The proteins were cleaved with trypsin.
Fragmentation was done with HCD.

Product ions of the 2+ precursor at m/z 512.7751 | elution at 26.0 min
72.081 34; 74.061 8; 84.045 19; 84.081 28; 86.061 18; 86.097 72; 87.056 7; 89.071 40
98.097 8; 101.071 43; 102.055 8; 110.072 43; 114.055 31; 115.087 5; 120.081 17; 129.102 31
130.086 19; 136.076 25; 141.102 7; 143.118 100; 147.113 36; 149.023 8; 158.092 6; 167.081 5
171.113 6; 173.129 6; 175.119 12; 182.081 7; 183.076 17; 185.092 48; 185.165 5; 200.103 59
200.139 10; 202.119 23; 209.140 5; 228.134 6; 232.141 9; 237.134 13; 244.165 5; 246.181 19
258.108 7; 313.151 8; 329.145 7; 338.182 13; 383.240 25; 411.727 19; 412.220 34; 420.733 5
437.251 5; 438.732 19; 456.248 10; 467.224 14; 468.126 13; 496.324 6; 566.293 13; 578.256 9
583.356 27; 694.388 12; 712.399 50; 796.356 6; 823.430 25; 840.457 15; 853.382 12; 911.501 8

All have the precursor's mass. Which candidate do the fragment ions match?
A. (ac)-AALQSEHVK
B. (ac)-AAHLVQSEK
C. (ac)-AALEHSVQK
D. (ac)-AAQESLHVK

Best fit: D
b and y ions that find a matching peak: 9 for A, 7 for B, 7 for C and 13 for D.

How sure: very strong, 99%
Explained peaks: 147.113: y1; 246.181: y2; 383.240: y3; 496.324: y4; 583.356: y5; 712.399: y6; 840.457: y7; 420.733: y7++; 911.501: y8; 456.248: y8++; 114.055: b1; 185.092: b2; 313.151: b3; 129.102: y1-H2O; 130.086: y1-NH3; 694.388: y6-H2O; 823.430: y7-NH3; 411.727: y7-H2O++; 412.220: y7-NH3++; 167.081: b2-H2O; 86.061: a1; 200.103: internal-AQ; 209.140: internal-HV-CO; 237.134: internal-HV; 258.108: internal-QE; 329.145: internal-AQE; 338.182: internal-SLH; 437.251: internal-SLHV; 467.224: internal-ESLH; 72.081: imm(V); 84.045: imm(E-H2O); 84.081: imm(K-NH3); 86.097: imm(L/I); 101.071: imm(Q); 102.055: imm(E); 110.072: imm(H)